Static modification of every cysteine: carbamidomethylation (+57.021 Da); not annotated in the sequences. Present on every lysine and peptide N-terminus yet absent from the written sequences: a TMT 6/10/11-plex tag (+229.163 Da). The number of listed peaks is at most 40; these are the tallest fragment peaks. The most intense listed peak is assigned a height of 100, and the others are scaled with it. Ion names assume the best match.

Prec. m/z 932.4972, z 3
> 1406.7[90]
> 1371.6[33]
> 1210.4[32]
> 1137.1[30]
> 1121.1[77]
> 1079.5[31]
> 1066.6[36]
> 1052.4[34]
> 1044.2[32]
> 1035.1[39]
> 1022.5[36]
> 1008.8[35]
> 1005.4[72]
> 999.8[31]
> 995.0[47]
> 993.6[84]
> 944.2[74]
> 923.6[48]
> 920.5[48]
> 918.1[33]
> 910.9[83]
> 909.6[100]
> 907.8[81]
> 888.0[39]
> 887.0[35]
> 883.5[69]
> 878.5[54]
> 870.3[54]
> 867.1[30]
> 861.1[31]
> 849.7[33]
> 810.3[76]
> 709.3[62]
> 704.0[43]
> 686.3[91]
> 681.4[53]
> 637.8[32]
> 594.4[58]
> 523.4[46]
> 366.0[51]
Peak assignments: 523.4 is y2; 594.4 is y3; 709.3 is y4; 810.3 is y5; 909.6 is y6; 1022.5 is y7; 1079.5 is y8; 1406.7 is y11; 704.0 is y11(2+); 1005.4 is b6; 944.2 is b14(2+); 993.6 is b15(2+); 1044.2 is b16(2+); 1137.1 is b18(2+); 681.4 is b4-H3PO4; 995.0 is b16-H3PO4(2+)
Proposed sequence: IRLS[+79.9663]PEPWTPETGLVTDAFK
How sure: 65%
Lower-ranked matches: IRLSPEPWT[+79.9663]PETGLVTDAFK (30%)
Same sequence; the site is what is uncertain.
Protein match: Fatty acid CoA ligase Acsl3 (ACSL3, O95573)
Organism: Homo sapiens
Observed mass: 2794.470 Da

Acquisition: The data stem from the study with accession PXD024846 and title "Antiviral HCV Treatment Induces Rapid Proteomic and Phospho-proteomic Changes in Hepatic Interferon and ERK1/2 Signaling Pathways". The sample was taken from Homo sapiens. Sample details: material: liver biopsy; clinical group: chronic hepatitis C virus infection; treatment: before and after direct-acting antiviral therapy mixed in TMT plex. What were the spectra measured on? Orbitrap Fusion. MS2 resolution: low (0.5 m/z tolerance).